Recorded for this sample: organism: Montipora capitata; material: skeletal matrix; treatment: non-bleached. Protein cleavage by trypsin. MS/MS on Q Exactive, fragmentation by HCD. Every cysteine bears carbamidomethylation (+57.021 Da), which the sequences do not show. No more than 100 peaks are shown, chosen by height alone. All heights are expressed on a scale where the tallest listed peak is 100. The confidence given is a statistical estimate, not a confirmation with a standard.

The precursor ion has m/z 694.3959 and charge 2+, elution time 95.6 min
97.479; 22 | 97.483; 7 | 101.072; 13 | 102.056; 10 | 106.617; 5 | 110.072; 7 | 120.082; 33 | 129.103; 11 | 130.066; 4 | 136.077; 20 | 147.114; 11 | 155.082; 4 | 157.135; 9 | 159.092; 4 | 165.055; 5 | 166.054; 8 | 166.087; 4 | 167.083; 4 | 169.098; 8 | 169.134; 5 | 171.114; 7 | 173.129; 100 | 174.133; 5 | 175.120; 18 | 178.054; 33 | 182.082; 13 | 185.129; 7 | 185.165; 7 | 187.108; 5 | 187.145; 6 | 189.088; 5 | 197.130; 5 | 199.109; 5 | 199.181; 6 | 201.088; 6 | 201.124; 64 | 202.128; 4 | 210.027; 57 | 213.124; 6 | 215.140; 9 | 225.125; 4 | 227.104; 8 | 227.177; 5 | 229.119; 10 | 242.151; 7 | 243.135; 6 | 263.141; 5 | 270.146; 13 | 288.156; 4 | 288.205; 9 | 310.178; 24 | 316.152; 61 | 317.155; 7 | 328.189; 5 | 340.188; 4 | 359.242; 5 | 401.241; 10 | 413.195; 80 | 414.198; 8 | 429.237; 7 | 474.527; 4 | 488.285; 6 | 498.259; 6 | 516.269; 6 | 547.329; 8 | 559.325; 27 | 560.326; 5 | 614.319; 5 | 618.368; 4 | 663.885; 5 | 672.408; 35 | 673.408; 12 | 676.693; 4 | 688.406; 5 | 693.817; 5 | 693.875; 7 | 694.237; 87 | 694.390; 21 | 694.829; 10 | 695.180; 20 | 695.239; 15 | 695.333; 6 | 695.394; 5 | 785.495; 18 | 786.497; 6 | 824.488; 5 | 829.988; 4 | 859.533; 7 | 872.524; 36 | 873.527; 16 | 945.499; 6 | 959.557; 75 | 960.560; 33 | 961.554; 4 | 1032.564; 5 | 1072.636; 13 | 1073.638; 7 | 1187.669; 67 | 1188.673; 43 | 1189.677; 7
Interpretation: TVDISSLLAEAIR, probability 99%
Mods: none | Theoretical neutral mass: 1386.7718 Da | Mass error: +3.9 ppm | Share of listed intensity explained: 51% | Cleavages seen: 11 of 12 | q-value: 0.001 | Observed mass: 1386.777 Da | Order not shown by the fragments: T1-V2
Assignments: imm E (102.06) | LA-CO internal (157.14) | a2 (173.13) | a2 M+1 (174.13) | y1 (175.12) | LA internal (185.13) | LL-CO internal (199.18) | AE internal (201.09) | b2 (201.12) | b2 M+1 (202.13) | LL internal (227.18) | DI internal (229.12) | a3 (288.16) | y2 (288.21) | b3 (316.15) | b3 M+1 (317.16) | VDI internal (328.19) | y3 (359.24) | a4 (401.24) | b4 (429.24) | y4 (488.29) | b5-H2O (498.26) | b5 (516.27) | y5 (559.33) | y5 M+1 (560.33) | y6 (672.41) | y6 M+1 (673.41) | y7 (785.50) | y7 M+1 (786.50) | y8 (872.52) | y8 M+1 (873.53) | y9 (959.56) | y9 M+1 (960.56) | y9 M+2 (961.55) | y10 (1072.64) | y10 M+1 (1073.64) | y11 (1187.67) | y11 M+1 (1188.67) | y11 M+2 (1189.68)